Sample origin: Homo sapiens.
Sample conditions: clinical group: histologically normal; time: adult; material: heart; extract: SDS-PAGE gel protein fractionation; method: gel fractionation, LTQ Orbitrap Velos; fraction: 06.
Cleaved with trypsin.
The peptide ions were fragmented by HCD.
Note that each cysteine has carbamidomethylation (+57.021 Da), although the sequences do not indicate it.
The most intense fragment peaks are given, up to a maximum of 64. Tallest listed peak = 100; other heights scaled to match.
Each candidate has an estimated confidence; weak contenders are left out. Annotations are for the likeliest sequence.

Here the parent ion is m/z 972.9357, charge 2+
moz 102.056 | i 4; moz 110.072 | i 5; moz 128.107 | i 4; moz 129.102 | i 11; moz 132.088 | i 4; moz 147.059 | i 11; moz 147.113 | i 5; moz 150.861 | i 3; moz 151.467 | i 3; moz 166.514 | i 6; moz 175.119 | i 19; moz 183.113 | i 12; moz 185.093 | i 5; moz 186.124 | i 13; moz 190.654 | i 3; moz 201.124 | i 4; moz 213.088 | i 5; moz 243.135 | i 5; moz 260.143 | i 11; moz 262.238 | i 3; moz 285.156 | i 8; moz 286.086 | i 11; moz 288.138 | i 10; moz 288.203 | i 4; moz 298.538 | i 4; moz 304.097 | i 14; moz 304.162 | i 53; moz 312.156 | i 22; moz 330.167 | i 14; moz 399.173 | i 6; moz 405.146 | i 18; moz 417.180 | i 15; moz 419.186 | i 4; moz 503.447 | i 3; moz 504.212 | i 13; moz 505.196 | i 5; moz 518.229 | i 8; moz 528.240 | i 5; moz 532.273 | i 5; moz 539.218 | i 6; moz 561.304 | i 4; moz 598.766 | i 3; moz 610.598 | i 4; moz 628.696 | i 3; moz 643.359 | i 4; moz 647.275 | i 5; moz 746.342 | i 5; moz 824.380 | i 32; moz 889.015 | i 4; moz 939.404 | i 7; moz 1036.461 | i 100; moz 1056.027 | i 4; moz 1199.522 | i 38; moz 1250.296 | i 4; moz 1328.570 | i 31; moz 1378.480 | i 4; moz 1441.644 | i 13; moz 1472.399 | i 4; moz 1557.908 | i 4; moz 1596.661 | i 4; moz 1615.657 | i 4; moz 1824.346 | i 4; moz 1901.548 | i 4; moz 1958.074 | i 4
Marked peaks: 175.119 (y1 +R), 304.162 (y2 +E), 419.186 (y3 +D), 532.273 (y4 +L), 824.380 (y6 +YE), 939.404 (y7 +D), 1036.461 (y8 +P), 1199.522 (y9 +Y), 1328.570 (y10 +E), 1441.644 (y11 +L), 504.212 (b4), 746.342 (b6 +LE), 185.093 (int. PD-CO), 213.088 (int. PD), 243.135 (int. LE), 505.196 (int. EYPD), 539.218 (int. YPDY), 102.056 (imm E)
Likeliest peptide: (carb)-VTEMLEYPDYELDER, probability 99%
Modifications: carbamylation on the N-terminus | Molecular formula: C84H125N19O32S | Monoisotopic mass: 1943.8459 Da | Mass error: +5.6 ppm | Source protein: Titin (TTN, Q8WZ42) | Protein positions: 31054-31068 | Protein's organism: Homo sapiens | Measured neutral mass: 1943.857 Da | Order taken from the database: V1-M4, Y10-E11